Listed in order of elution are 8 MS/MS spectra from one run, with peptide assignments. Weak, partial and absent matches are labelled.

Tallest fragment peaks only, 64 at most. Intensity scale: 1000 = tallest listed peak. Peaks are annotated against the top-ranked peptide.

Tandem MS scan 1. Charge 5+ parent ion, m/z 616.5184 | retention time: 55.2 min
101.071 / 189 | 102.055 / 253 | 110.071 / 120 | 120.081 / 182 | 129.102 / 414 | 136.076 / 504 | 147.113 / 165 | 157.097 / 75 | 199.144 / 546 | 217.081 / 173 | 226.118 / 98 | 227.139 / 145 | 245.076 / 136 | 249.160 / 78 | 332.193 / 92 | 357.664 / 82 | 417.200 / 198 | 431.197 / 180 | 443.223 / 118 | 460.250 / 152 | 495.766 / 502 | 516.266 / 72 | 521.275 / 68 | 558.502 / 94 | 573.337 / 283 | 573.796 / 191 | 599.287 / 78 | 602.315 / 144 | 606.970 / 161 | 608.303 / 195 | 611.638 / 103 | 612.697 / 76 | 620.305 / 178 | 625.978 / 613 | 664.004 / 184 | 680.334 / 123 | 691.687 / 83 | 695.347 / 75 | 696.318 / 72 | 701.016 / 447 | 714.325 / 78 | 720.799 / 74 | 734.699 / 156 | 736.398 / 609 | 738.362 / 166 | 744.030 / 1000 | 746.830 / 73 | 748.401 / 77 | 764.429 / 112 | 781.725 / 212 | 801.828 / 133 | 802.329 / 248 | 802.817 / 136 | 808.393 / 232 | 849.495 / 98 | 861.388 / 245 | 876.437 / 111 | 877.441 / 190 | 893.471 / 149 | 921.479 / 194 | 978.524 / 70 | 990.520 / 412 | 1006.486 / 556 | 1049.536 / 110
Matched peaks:
y1	147.113
y3	332.193
y4	460.250
y5	573.337
y6	736.398
y8	978.524
b15+++	606.970
b16+++	625.978
b18+++	701.016
b19+++	744.030
b20+++	781.725
y1-H2O	129.102
y4-NH3	443.223
immonium Q	101.071
immonium E	102.055
immonium Y	136.076
Rank 1: C[Carbamidomethyl]TLNRNALRRPSYTN[Deamidated]GPQEIYIQQGK
Confidence: 0.50
Other possibilities: C[Carbamidomethyl]TLNRNALRRPSYTNGPQEIYIQQGK as its M+1 isotope (confidence 0.20); C[Carbamidomethyl]TLN[Deamidated]RNALRRPSYTNGPQEIYIQQGK (confidence 0.05); C[Carbamidomethyl]TLNRN[Deamidated]ALRRPSYTNGPQEIYIQQGK (confidence 0.05)

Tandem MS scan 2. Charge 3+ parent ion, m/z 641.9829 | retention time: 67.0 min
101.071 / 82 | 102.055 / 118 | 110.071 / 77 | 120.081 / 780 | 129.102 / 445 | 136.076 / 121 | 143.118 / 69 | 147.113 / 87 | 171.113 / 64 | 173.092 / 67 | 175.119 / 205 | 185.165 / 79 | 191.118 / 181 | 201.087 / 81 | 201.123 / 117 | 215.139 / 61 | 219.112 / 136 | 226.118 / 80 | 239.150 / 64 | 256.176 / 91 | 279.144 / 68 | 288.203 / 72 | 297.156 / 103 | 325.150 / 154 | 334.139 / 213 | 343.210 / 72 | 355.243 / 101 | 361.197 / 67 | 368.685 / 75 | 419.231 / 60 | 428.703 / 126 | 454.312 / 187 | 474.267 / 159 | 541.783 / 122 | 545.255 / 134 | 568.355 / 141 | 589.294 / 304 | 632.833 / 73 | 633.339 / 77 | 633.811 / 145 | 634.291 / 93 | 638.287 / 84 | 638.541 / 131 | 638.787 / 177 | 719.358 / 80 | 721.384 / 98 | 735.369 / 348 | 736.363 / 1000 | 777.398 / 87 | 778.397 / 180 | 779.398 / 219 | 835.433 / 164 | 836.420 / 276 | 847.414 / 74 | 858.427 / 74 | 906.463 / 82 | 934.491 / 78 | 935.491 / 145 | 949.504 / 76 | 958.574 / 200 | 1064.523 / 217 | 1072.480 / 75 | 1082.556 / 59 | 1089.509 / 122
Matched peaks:
y1	175.119
y2	288.203
y4	474.267
y5	589.294
y6	736.363
y6++	368.685
y7	835.433
y8	906.463
b2	256.176
b3	355.243
b4	454.312
b5	568.355
b7	847.414
b10	1089.509
b10++	545.255
b2-NH3	239.150
b2-NH3++	120.081
b10-NH3	1072.480
internal AV-CO	143.118
internal AV	171.113
immonium Q	101.071
immonium E	102.055
Rank 1: VRVVNC[Trioxidation]QGNAVFDGELR
Confidence: 0.90

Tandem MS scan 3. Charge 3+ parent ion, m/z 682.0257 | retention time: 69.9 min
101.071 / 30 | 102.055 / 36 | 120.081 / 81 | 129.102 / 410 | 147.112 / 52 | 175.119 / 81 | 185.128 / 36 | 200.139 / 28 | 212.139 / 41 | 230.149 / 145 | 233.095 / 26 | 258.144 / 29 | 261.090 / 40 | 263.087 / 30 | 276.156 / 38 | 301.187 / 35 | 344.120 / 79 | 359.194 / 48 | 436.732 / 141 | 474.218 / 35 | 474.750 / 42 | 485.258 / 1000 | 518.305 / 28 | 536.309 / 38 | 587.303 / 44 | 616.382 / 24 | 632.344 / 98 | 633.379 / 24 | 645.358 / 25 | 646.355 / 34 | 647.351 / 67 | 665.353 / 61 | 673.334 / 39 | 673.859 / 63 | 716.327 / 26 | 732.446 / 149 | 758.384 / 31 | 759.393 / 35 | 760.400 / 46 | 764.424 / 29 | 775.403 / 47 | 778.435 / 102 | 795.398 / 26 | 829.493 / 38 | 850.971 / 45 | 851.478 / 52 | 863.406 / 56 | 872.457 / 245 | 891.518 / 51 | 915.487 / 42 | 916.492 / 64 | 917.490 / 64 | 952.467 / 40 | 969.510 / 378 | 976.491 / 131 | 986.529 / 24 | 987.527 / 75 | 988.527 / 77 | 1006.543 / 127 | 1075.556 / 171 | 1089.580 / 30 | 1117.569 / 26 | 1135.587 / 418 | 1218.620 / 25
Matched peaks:
y1	175.119
y4	518.305
y5	647.351
y6	775.403
y7	872.457
y7++	436.732
y8	969.510
y8++	485.258
y14++	850.971
b3	344.120
b7	863.406
b8	976.491
b9	1075.556
y6-NH3	758.384
internal PFKFL	633.379
internal PFKFLV	732.446
immonium Q	101.071
immonium E	102.055
immonium F	120.081
y14++ M+1	851.478
Rank 1: N[Deamidated]NNPFKFLVPPQESQKR
Confidence: 0.45
Other possibilities: NN[Deamidated]NPFKFLVPPQESQKR (confidence 0.40); NNN[Deamidated]PFKFLVPPQESQKR (confidence 0.15)

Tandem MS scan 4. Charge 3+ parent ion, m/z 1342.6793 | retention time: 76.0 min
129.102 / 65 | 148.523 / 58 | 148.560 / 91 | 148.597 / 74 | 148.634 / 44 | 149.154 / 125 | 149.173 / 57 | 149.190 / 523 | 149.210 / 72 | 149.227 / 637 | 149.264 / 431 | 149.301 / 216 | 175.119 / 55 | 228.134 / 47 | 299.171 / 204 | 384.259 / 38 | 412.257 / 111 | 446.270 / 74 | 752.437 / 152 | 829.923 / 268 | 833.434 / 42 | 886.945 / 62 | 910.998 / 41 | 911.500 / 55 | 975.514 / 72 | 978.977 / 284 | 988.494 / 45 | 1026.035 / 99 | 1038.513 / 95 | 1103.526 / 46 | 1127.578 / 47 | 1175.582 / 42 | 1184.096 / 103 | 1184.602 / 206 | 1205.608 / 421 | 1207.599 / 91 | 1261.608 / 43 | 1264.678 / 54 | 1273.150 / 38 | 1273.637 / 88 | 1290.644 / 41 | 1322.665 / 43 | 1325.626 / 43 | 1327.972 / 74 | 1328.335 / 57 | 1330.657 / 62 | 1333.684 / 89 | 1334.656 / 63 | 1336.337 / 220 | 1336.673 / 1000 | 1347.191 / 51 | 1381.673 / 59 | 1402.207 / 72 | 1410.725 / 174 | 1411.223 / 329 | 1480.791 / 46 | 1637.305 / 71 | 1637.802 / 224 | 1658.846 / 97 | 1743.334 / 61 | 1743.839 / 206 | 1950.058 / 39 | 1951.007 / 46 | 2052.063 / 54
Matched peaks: nothing assigned
Rank 1: unknown

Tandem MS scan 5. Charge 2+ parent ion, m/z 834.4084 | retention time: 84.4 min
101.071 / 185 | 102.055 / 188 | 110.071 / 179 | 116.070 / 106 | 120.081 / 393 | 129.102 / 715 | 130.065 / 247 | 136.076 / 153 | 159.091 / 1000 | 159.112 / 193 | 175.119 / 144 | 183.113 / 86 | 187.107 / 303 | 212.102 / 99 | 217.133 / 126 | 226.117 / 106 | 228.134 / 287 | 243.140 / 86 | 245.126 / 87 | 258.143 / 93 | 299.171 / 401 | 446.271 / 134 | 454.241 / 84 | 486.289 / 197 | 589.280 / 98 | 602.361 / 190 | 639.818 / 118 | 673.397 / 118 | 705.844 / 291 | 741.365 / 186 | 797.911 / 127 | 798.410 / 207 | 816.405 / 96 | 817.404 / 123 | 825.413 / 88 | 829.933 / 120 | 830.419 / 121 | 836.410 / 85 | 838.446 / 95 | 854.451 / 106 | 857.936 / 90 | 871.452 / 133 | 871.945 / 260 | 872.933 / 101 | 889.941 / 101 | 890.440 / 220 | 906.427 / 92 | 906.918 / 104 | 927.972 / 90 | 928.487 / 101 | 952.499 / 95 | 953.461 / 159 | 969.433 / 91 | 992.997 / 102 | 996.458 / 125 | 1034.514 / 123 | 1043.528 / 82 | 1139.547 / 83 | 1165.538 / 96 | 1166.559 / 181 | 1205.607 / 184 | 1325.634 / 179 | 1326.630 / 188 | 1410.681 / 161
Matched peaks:
y8	996.458
y10	1166.559
y12	1410.681
y12++	705.844
y13++	741.365
b2	187.107
b3	258.143
y2-H2O	228.134
a2	159.112
prec-H2O++	825.413
immonium F	120.081
Rank 1: SVAPFGLC[Carbamidomethyl]FNSNKIN
Confidence: 0.70

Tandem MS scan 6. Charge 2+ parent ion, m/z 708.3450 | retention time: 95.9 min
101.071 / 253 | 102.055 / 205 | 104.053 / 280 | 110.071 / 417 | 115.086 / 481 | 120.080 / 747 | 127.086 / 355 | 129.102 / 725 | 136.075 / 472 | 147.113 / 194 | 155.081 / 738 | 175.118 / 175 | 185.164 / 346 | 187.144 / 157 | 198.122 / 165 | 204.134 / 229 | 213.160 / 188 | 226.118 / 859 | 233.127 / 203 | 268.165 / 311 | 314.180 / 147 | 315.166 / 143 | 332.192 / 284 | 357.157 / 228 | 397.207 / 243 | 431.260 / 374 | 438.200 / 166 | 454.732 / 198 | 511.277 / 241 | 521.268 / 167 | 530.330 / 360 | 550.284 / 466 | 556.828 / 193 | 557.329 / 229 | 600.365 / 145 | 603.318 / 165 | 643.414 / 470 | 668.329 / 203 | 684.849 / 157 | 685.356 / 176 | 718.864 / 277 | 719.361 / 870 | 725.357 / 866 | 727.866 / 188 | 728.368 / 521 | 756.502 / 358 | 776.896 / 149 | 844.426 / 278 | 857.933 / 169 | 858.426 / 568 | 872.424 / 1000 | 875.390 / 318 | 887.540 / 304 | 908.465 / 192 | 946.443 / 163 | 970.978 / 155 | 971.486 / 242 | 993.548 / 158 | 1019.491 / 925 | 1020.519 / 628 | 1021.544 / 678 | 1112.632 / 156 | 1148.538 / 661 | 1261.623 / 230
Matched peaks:
y1	175.118
y5	521.268
y6	668.329
y7	725.357
y8	872.424
y9	1019.491
y10	1148.538
y11	1261.623
b2	155.081
b3	268.165
b4	397.207
a2	127.086
immonium E	102.055
immonium F	120.080
Rank 1: GPLEFFGFSTSAR
Confidence: 0.90

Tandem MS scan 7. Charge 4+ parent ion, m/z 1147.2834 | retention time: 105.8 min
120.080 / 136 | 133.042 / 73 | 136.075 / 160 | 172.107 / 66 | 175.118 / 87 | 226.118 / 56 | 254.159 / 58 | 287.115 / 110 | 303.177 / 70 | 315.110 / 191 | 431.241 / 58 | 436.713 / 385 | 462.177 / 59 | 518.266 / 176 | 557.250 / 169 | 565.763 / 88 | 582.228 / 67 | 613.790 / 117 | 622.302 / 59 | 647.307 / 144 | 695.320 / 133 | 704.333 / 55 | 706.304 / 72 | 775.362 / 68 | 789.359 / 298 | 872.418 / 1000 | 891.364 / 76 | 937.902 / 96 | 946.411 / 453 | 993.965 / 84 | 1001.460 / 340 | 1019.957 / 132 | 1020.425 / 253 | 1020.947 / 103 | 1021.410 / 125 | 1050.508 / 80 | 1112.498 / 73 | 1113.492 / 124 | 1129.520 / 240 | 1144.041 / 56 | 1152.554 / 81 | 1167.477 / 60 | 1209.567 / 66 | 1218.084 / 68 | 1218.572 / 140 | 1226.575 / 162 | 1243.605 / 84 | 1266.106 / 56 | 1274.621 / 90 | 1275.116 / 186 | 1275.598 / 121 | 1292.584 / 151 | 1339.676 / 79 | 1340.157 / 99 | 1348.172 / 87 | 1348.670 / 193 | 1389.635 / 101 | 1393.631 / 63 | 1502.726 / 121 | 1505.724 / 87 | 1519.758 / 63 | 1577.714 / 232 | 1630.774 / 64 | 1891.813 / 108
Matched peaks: nothing assigned
Rank 1: none found

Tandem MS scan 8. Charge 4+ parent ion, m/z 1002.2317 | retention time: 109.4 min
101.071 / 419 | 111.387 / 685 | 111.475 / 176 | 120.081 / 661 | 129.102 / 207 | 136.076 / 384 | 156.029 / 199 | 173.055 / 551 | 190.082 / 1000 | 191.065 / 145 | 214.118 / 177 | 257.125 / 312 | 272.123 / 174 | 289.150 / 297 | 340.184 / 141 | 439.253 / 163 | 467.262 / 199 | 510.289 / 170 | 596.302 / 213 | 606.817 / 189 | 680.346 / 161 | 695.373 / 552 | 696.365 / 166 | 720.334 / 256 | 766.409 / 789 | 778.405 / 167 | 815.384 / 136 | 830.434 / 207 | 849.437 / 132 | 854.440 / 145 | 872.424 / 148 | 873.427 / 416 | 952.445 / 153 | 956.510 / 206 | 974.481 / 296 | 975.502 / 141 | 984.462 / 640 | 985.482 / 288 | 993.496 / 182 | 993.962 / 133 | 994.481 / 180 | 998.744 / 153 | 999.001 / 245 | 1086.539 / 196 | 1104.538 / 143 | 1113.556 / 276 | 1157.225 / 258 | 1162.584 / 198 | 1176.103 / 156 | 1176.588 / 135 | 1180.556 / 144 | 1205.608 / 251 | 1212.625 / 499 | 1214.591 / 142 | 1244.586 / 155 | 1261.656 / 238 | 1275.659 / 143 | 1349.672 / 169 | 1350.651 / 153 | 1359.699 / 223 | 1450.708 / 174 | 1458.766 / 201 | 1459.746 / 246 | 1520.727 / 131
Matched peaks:
y2	190.082
y3	289.150
y9	815.384
y10	952.445
y14	1349.672
y15	1450.708
b3	257.125
b5	467.262
b6	596.302
b7	695.373
b8	766.409
b11	1113.556
b12	1212.625
b13	1359.699
y2-NH3	173.055
y3-NH3	272.123
a2	101.071
internal VN	214.118
internal PIE	340.184
internal PIEV	439.253
internal PIEVA	510.289
immonium F	120.081
immonium Y	136.076
Rank 1: AGQPIEVAPSYVFLAC[Carbamidomethyl]NQC[Carbamidomethyl]SSYITGQVLHPN[Deamidated]GGTVVNG
Confidence: 0.80

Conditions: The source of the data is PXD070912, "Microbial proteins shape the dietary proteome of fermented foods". Bead-beating lysis in 5% SDS, S-Trap digestion with trypsin, 1 µg peptides on 75 cm PepMap C18 nanoLC, 140 min gradient, Orbitrap Exploris 480 DDA top-15. Enzyme: trypsin. Data were collected with HCD fragmentation on Orbitrap Exploris 480.